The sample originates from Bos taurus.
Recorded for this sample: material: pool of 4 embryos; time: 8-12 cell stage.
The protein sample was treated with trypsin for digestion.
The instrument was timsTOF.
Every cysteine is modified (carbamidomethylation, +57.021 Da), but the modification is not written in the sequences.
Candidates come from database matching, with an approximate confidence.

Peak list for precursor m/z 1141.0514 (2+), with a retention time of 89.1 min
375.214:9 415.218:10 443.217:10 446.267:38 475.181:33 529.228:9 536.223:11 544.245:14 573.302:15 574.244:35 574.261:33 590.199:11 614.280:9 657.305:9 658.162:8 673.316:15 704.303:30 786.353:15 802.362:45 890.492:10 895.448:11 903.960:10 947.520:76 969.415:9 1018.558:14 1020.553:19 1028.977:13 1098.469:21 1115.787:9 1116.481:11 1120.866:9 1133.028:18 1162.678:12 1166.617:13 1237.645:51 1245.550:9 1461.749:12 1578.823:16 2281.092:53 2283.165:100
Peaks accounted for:
| m/z | ion |
|---|---|
| 446.267 | y4 |
| 475.181 | b4 |
| 573.302 | PQYLA internal |
| 574.261 | b5 |
| 802.362 | b7 |
| 895.448 | y16-NH3++ |
| 903.960 | y16++ |
| 947.520 | y8 |
| 1018.558 | y9 |
| 1098.469 | b10-H2O |
| 1116.481 | b10 |
| 1245.550 | b11-H2O |
| 1461.749 | y13-H2O |
| 1578.823 | y14 |
| 2281.092 | precursor |
Proposed peptide: DMDLVEVNEAFAPQYLAVEK (prob. 90%)
Modifications: none
Elemental formula: C102H157N23O34S
Mass error: -4.4 ppm
Backbone bonds with an ion: 8 of 19
From protein: 3-ketoacyl-CoA thiolase, mitochondrial (ACAA2, Q3T0R7)
Residues: 313-332
Protein's organism: Bos taurus